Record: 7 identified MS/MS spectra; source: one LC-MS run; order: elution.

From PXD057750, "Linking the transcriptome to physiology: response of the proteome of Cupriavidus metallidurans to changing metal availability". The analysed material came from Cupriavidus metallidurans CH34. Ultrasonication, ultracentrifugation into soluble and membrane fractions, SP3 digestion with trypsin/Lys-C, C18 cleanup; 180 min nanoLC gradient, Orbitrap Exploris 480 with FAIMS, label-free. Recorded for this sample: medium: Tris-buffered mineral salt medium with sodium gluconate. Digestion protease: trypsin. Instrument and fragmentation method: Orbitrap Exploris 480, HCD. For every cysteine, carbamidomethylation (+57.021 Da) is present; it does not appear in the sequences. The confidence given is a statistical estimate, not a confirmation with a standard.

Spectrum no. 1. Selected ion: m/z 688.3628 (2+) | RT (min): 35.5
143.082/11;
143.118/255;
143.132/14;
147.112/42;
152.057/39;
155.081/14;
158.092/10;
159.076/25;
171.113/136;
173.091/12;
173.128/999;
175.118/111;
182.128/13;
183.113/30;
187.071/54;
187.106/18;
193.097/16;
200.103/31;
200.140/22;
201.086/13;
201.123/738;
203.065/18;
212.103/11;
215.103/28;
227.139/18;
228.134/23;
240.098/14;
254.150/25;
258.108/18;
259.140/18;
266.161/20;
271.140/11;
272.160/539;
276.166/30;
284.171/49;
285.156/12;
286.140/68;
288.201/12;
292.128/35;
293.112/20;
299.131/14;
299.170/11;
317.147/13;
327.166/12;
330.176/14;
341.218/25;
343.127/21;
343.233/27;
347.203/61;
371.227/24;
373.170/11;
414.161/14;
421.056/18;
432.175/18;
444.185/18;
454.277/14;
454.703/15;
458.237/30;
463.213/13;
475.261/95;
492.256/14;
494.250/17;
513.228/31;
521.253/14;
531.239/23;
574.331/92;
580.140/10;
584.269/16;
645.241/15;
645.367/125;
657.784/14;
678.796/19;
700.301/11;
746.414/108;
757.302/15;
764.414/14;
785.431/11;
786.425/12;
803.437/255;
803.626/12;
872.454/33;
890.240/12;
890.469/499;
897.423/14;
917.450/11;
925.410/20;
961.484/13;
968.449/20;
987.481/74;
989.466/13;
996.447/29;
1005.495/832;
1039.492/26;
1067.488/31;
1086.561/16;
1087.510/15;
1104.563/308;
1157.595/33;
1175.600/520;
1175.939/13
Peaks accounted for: 175.118 y1; 276.166 y2; 347.203 y3; 475.261 y4; 574.331 y5; 645.367 y6; 746.414 y7; 803.437 y8; 890.469 y9; 1005.495 y10; 1104.563 y11; 1175.600 y12; 201.123 b2; 272.160 b3; 371.227 b4; 158.092 y1-NH3; 259.140 y2-NH3; 330.176 y3-NH3; 458.237 y4-NH3; 785.431 y8-H2O; 872.454 y9-H2O; 987.481 y10-H2O; 494.250 y10-H2O^2+; 1086.561 y11-H2O; 1157.595 y12-H2O; 183.113 b2-H2O; 254.150 b3-H2O; 173.128 a2; 343.233 a4; 143.118 int VA-CO; 155.081 int TA-H2O; 159.076 int GT; 171.113 int VA; 173.091 int TA; 187.106 int VD-CO; 200.103 int QA; 200.140 int VQ-CO; 203.065 int DS; 215.103 int VD; 228.134 int VQ; 286.140 int AVD; 299.170 int AVQ; 317.147 int SGTA; 373.170 int AVDS
Sequence: TVAVDSGTAVQATR
Assignment confidence: 0.99
Also possible: none

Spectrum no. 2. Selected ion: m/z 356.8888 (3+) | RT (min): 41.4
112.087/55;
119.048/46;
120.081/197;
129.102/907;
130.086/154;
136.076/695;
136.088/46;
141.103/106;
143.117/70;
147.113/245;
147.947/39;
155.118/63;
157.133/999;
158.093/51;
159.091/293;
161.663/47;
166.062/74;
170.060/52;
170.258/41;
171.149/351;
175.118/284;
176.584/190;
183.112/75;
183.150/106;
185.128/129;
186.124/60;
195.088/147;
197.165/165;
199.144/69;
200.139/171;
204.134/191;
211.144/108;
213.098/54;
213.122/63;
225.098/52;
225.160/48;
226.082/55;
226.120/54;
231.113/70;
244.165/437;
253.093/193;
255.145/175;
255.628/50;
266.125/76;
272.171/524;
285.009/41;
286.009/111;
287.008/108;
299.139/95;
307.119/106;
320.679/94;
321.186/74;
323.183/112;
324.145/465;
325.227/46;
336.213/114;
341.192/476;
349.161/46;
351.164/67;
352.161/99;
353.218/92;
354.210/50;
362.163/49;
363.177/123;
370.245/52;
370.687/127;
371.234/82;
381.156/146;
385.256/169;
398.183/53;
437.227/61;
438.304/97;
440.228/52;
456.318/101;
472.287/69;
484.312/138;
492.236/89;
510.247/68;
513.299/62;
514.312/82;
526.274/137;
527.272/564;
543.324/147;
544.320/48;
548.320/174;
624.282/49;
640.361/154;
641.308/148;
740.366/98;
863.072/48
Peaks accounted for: 175.118 y1; 272.171 y2; 186.124 y3^2+; 472.287 y4; 543.324 y5; 336.213 y6^2+; 158.093 y1-NH3; 255.145 y2-NH3; 354.210 y3-NH3; 200.139 a2; 112.087 imm R-NH3
Sequence: NIGLKATVPR
Assignment confidence: 0.90
Also possible: none

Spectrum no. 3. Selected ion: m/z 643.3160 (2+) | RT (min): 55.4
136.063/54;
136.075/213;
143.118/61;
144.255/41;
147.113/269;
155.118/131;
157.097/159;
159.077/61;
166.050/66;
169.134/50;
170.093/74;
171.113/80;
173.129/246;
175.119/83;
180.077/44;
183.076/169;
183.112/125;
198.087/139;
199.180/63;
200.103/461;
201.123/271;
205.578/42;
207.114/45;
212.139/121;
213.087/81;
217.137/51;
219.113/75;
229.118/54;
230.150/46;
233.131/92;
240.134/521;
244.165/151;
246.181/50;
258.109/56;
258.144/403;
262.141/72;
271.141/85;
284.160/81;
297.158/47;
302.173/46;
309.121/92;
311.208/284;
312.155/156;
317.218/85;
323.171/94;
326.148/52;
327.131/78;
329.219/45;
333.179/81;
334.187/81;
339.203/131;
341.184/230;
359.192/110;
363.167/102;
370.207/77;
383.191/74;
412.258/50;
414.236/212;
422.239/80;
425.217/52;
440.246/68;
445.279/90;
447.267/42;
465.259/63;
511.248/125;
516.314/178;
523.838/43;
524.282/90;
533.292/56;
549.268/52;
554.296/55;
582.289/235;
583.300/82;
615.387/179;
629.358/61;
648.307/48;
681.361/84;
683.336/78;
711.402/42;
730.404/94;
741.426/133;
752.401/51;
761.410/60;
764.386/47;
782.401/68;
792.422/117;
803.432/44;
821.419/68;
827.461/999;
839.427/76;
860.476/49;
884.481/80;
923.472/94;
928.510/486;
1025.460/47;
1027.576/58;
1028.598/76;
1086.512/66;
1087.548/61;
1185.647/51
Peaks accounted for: 147.113 y1; 244.165 y2; 629.358 y6; 792.422 y7; 923.472 y8; 1086.512 y9; 200.103 b2; 363.167 b3; 183.076 b2-NH3; 136.075 imm Y
Sequence: AQYMYGTNLPK
Assignment confidence: 0.99
Also possible: none
Probable co-eluting peptide: VGTVTPDVAQAVK (2+, m/z 642.86): 157.097 b2; 246.181 y2; 258.144 b3; 317.218 y3; 445.279 y4; 516.314 y5; 730.404 y7; 827.461 y8; 928.510 y9; 1027.576 y10; 1185.647 y12

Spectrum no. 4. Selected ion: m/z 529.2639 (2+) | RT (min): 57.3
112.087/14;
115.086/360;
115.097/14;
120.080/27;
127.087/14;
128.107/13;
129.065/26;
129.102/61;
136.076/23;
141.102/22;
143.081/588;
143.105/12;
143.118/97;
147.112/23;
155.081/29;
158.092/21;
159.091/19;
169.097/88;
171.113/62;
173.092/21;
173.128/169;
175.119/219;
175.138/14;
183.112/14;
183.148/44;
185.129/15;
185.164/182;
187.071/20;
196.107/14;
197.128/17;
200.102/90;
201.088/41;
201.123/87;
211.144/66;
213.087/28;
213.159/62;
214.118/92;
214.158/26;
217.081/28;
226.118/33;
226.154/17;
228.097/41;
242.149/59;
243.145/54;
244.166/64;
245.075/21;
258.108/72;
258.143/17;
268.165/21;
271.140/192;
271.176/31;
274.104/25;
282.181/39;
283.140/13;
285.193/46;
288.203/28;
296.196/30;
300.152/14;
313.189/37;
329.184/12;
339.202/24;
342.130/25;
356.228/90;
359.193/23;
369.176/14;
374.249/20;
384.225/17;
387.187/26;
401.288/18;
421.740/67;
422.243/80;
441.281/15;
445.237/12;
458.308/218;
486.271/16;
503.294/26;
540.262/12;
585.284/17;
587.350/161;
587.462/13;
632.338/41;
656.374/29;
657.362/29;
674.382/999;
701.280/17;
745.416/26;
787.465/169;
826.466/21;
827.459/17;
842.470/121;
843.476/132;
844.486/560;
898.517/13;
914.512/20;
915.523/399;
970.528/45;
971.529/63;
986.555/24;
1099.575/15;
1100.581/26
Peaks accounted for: 147.112 y1; 244.166 y2; 359.193 y3; 585.284 y5; 211.144 b2; 129.102 y1-H2O; 226.154 y2-H2O; 183.148 a2; 120.080 imm F
Sequence: IPDFPEDPK
Assignment confidence: 0.90
Also possible: none
Probable co-eluting peptide: AAAGISEGLIR (2+, m/z 529.30): 143.081 b2; 175.119 y1; 214.118 b3; 271.140 b4; 288.203 y2; 384.225 b5; 401.288 y3; 458.308 y4; 587.350 y5; 674.382 y6; 787.465 y7; 844.486 y8; 915.523 y9

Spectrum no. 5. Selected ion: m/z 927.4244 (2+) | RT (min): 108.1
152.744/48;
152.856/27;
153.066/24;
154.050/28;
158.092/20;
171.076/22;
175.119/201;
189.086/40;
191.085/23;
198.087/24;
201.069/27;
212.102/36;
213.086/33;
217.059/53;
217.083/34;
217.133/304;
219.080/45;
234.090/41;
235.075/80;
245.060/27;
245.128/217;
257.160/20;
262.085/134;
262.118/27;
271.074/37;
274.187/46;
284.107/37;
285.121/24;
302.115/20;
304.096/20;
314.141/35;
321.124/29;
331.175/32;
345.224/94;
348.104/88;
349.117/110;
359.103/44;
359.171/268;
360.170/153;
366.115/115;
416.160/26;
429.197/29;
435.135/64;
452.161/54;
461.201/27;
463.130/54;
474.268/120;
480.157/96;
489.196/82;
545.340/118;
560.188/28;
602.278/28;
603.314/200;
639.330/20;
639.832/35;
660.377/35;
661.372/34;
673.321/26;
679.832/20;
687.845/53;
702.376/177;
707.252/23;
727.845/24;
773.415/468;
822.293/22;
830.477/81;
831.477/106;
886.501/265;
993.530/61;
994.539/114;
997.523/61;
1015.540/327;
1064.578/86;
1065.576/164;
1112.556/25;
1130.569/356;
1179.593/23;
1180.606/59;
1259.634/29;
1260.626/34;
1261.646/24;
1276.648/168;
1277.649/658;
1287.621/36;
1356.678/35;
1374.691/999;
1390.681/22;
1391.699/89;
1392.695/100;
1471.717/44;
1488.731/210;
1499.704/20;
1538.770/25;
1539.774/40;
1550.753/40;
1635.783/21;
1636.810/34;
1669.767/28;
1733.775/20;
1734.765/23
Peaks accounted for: 175.119 y1; 274.187 y2; 345.224 y3; 474.268 y4; 603.314 y5; 702.376 y6; 773.415 y7; 886.501 y8; 1015.540 y9; 1130.569 y10; 1277.649 y11; 639.330 y11^2+; 1374.691 y12; 687.845 y12^2+; 1488.731 y13; 1635.783 y14; 219.080 b2; 366.115 b3; 480.157 b4; 158.092 y1-NH3; 257.160 y2-NH3; 997.523 y9-H2O; 1112.556 y10-H2O; 1259.634 y11-H2O; 1356.678 y12-H2O; 1471.717 y13-NH3; 201.069 b2-H2O; 302.115 b3-CH4SO; 348.104 b3-H2O; 416.160 b4-CH4SO; 463.130 b4-NH3; 560.188 b5-NH3; 707.252 b6-NH3; 191.085 a2; 452.161 a4; 212.102 int NP; 217.133 int PF-CO; 234.090 int M(+15.99)N-CO; 235.075 int SM(+15.99); 245.128 int PF; 262.085 int M(+15.99)N; 349.117 int SM(+15.99)N; 359.171 int NPF; 429.197 int DEIA; 489.196 int PFDE; 602.278 int PFDEI; 673.321 int PFDEIA
Sequence: MSM(+15.99)NPFDEIAVEEAVR
Assignment confidence: 0.90
Also possible: M(+15.99)SMNPFDEIAVEEAVR [0.10]
The site of the modification is ambiguous.

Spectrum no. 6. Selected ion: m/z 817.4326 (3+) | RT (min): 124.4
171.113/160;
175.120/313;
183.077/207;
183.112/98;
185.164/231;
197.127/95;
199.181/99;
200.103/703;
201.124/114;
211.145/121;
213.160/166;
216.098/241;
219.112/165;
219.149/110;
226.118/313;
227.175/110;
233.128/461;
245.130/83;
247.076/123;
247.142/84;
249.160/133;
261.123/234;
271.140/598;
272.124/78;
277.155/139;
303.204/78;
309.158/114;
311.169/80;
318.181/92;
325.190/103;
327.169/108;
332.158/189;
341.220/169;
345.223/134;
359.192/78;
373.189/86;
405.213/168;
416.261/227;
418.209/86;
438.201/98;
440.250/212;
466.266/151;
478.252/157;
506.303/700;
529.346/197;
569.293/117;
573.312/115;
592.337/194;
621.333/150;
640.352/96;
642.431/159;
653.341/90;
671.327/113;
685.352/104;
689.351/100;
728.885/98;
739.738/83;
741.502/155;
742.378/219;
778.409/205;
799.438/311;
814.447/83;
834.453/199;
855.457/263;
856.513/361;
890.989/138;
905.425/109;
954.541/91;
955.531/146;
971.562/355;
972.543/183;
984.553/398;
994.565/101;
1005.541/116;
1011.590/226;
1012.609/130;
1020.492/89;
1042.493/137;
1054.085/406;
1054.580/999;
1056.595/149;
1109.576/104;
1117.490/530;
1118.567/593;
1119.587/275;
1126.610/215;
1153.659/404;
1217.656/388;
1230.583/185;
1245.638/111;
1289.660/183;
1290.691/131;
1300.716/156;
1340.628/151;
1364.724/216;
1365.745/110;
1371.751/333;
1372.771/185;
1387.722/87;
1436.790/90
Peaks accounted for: 175.120 y1; 1011.590 y8; 506.303 y8^2+; 1126.610 y9; 621.333 y10^2+; 834.453 y14^2+; 890.989 y15^2+; 1005.541 y17^2+; 1054.085 y18^2+; 216.098 b2; 994.565 y8-NH3; 1109.576 y9-NH3; 1054.580 y18^2+ iso1
Sequence: TNQPTQILVVDDDPELRDLLR
Assignment confidence: 0.90
Also possible: none
Probable co-eluting peptide: AQAFVM(+15.99)DDVLLAGLR (2+, m/z 817.93): 200.103 b2; 271.140 b3; 345.223 y3; 416.261 y4; 418.209 b4; 529.346 y5; 642.431 y6; 741.502 y7; 1217.656 y11; 1364.724 y12

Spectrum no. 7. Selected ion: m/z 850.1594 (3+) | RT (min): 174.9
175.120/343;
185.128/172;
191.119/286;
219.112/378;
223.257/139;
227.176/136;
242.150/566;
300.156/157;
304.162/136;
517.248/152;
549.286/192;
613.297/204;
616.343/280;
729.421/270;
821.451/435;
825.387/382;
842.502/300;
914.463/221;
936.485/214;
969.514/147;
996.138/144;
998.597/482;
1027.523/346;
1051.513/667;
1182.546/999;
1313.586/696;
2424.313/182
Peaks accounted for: 175.120 y1; 304.162 y2; 616.343 y5; 729.421 y6; 842.502 y7; 998.597 y9; 300.156 y5-NH3^2+; 242.150 int ALG
Sequence: VGLPVVDMVTGLNAALGVLLALQER
Assignment confidence: 0.90
Also possible: none